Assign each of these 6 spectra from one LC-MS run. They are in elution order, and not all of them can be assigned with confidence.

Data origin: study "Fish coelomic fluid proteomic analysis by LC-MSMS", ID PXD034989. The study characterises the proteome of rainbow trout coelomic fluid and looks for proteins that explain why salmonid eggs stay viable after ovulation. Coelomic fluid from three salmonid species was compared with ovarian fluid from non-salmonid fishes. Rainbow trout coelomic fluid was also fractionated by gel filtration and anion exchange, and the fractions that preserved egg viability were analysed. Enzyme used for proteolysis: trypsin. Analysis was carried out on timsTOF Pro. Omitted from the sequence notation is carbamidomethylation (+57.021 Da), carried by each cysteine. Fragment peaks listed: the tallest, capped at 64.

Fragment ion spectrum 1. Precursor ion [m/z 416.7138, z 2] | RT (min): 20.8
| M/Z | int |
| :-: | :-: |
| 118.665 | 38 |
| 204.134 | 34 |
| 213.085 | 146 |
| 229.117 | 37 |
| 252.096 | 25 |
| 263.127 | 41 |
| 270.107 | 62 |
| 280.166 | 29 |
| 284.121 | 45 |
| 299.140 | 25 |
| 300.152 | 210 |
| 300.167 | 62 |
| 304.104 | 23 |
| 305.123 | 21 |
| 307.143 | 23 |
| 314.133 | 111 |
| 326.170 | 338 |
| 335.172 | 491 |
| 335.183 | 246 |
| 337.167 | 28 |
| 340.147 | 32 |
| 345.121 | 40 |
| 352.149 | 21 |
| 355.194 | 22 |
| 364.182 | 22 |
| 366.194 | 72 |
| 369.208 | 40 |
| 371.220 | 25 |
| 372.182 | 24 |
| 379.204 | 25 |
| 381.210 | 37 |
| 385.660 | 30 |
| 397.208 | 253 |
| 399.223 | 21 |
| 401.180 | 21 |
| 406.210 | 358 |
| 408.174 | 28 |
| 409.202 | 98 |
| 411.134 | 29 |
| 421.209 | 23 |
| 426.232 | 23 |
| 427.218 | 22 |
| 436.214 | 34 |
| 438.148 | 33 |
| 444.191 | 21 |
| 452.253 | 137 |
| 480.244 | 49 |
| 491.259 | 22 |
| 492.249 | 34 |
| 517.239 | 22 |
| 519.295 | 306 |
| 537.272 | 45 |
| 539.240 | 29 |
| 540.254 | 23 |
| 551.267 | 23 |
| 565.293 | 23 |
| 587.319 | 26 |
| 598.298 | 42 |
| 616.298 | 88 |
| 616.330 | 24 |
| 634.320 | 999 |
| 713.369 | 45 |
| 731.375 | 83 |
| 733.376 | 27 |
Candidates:
* TPDLAMGK (0.99)
Mods: none
Monoisotopic mass: 831.4160 Da
Mass error: -3.6 ppm
Bonds covered: 6 of 7
Interpreted peaks: 204.134 y2; 213.085 internal PD; 229.117 internal DL; 314.133 b3; 326.170 internal PDL; 335.172 y3; 366.194 y7^2; 397.208 internal PDLA; 399.223 a4; 406.210 y4; 409.202 b4-18; 427.218 b4; 480.244 b5-18; 519.295 y5; 634.320 y6; 713.369 y7-18; 731.375 y7

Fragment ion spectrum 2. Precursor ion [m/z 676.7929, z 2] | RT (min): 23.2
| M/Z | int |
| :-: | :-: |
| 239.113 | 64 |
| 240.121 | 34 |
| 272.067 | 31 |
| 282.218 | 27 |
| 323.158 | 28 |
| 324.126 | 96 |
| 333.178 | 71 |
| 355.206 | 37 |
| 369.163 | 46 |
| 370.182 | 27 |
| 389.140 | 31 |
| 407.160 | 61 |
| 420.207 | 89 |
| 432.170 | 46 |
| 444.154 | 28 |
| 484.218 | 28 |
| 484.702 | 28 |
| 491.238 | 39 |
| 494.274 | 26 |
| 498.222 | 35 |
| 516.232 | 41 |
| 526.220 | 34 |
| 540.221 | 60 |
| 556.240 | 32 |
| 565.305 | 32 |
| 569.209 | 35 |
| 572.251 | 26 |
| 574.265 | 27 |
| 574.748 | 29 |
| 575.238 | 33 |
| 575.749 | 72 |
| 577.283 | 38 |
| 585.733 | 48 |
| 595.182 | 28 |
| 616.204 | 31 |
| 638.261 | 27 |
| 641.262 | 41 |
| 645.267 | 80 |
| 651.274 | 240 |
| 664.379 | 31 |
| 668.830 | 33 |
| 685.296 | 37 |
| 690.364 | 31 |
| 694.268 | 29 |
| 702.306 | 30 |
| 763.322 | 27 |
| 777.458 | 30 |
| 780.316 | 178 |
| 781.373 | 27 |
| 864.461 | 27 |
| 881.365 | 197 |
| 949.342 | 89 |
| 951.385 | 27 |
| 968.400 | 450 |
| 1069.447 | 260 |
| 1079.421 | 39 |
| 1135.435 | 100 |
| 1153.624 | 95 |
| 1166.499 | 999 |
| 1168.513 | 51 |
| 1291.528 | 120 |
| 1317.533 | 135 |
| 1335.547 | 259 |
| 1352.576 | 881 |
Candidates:
* WPTSTECASDAK (0.99)
Mods: only the fixed ones
Monoisotopic mass: 1351.5714 Da
Mass error: -0.1 ppm
Bonds covered: 10 of 11
Interpreted peaks: 333.178 y3; 420.207 y4; 484.702 y9^2; 491.238 y5; 516.232 internal PTSTE; 526.220 y10-18^2; 574.748 y11-18^2; 575.238 y11-17^2; 651.274 y6; 702.306 b6; 780.316 y7; 881.365 y8; 968.400 y9; 1069.447 y10; 1135.435 b10; 1166.499 y11; 1352.576 precursor

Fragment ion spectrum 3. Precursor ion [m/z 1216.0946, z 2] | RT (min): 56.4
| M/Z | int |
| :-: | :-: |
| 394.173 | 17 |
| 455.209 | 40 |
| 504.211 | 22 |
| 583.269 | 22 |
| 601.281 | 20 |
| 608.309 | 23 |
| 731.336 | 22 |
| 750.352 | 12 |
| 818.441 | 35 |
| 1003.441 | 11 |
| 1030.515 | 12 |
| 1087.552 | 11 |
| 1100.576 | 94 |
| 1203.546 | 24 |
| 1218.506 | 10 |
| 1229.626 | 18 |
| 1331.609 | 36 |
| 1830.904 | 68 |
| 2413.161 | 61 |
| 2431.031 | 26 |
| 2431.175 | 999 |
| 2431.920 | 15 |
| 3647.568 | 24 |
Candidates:
* EELTQPASM[Oxidation]TVQPGQPLTISCK (0.90)
Mods: oxidation on M9
Monoisotopic mass: 2430.1771 Da
Mass error: -1.0 ppm
Bonds covered: 8 of 21
Interpreted peaks: 394.173 y3; 455.209 b4-18; 504.211 internal PASM[Oxidation]T; 583.269 b5-18; 601.281 b5; 608.309 y5; 818.441 y7; 1003.441 b9; 1030.515 y19^2; 1100.576 y10; 1203.546 b11; 1331.609 b12; 1830.904 y17; 2431.175 precursor

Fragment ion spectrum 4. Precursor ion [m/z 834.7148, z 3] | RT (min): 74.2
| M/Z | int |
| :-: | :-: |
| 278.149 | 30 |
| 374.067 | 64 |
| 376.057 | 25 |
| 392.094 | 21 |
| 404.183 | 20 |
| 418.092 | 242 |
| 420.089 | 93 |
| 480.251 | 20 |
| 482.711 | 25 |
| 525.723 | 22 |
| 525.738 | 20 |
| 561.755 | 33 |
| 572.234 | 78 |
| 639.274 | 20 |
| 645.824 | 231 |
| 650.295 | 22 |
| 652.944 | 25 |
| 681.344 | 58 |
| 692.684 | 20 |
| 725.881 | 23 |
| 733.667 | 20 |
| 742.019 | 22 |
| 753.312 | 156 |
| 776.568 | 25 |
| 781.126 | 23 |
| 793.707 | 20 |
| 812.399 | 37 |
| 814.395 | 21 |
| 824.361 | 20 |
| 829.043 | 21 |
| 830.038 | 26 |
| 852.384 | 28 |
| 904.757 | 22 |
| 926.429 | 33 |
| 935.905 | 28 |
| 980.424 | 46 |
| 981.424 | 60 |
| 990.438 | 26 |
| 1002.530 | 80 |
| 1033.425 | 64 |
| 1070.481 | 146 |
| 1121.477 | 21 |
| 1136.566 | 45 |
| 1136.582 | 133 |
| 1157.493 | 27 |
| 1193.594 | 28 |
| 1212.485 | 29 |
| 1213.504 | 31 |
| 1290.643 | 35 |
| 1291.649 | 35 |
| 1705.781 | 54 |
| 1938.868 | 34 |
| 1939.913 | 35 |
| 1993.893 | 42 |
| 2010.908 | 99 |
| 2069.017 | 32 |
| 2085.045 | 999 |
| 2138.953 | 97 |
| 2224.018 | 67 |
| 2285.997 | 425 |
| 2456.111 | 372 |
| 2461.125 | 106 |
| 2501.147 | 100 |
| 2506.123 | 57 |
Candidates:
* HETAEANVECAPGPLDNFEVFR (0.90)
Mods: only the fixed ones
Monoisotopic mass: 2501.1281 Da
Mass error: -2.2 ppm
Bonds covered: 9 of 21
Interpreted peaks: 639.274 b6; 645.824 y11^2; 681.344 y12^2; 753.312 b7; 829.043 precursor-17^3; 852.384 b8; 926.429 y7; 981.424 b9; 1136.566 y9; 1193.594 y10; 1212.485 b11; 1290.643 y11; 1291.649 y11 iso1

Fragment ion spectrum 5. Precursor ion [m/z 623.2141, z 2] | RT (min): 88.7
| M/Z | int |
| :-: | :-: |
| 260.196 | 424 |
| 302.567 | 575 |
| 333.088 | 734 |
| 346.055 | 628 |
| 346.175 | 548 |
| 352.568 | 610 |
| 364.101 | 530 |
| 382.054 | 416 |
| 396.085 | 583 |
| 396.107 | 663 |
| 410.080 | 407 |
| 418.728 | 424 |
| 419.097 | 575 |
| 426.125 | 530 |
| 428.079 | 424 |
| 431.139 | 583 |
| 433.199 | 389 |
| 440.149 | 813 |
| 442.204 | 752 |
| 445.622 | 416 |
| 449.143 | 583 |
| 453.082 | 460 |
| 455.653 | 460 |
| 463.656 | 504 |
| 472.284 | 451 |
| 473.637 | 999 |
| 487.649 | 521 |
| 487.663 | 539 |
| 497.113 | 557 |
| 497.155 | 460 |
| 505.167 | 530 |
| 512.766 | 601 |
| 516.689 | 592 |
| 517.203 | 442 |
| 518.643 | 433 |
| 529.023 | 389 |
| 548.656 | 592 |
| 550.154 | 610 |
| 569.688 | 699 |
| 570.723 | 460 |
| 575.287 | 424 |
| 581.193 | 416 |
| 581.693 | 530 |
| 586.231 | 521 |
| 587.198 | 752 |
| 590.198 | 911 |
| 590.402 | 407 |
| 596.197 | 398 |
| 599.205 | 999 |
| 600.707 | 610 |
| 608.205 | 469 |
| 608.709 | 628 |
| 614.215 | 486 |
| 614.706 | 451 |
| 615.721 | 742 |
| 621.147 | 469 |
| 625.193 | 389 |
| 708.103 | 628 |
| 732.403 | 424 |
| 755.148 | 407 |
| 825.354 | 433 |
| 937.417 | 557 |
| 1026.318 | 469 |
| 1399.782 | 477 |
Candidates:
* DCGESMCCAR (0.60)
Interpreted peaks: 333.088 b3; 614.215 precursor-18^2; 614.706 precursor-17^2

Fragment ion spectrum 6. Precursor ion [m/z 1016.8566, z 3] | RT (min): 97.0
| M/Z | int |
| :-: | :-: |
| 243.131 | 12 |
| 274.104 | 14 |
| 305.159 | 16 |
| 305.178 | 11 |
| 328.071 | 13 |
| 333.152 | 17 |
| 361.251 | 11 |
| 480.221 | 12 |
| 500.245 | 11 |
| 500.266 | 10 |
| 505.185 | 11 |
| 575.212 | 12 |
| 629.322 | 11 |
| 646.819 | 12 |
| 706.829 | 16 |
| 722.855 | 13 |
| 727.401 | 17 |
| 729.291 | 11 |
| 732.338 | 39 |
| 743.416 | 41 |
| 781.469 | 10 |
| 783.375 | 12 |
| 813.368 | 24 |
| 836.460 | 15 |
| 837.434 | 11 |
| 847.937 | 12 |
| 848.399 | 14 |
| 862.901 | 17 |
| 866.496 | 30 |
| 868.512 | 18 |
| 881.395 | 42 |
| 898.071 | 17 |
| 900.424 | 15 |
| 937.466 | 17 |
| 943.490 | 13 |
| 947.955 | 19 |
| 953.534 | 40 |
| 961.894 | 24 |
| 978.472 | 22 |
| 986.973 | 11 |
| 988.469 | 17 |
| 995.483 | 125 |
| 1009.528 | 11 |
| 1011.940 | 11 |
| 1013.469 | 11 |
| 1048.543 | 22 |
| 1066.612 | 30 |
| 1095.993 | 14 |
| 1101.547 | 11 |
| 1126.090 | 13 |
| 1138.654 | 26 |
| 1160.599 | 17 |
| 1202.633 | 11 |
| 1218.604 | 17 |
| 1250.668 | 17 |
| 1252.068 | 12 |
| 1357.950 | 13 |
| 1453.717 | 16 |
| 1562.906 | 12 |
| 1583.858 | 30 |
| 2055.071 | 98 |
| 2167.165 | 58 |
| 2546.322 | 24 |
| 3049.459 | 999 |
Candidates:
* ASDYLFNALPAQSSPYSVAISSYALALTK (0.45)
* ASDYIFNALPAQSSPYSVAISSYALALTK (0.45)
Mass alone cannot separate the I and L versions.
Interpreted peaks (first sequence): 274.104 b3; 361.251 y3; 866.496 y8; 943.490 y18^2; 953.534 y9; 978.472 b9-17; 995.483 b9; 1066.612 y10; 1583.858 y15; 2167.165 y21